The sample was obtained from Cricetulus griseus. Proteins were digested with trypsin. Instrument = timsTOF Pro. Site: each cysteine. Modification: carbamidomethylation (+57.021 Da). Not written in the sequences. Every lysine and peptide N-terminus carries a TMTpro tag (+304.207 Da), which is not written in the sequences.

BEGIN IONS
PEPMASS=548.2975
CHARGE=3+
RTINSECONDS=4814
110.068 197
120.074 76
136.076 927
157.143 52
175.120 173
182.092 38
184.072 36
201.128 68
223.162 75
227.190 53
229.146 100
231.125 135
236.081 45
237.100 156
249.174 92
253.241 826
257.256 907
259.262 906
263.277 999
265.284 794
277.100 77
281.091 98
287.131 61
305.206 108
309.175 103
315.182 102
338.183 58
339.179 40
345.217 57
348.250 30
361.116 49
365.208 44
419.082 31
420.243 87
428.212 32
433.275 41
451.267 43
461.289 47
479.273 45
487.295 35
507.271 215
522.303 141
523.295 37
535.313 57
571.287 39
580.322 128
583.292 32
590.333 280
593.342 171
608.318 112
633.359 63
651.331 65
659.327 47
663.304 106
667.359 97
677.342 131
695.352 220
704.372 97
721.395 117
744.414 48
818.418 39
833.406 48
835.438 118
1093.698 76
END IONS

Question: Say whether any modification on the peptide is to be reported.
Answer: None to report.

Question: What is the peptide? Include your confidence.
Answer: DSTSLNQAALYR
Confidence in the match: very high, 99%

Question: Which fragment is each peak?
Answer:
m/z 136.076: Y immonium
m/z 695.352: b4
m/z 507.271: b2
m/z 175.120: y1
m/z 593.342: y5
m/z 522.303: y4
m/z 677.342: b4-H2O
m/z 580.322: a3
m/z 835.438: y7
m/z 721.395: y6
m/z 608.318: b3
m/z 667.359: a4
m/z 704.372: y6-NH3
m/z 420.243: b1
m/z 338.183: y2
m/z 479.273: a2
m/z 451.267: y3
m/z 818.418: y7-NH3

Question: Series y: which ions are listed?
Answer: y1, y2, y3, y4, y5, y6 and y7.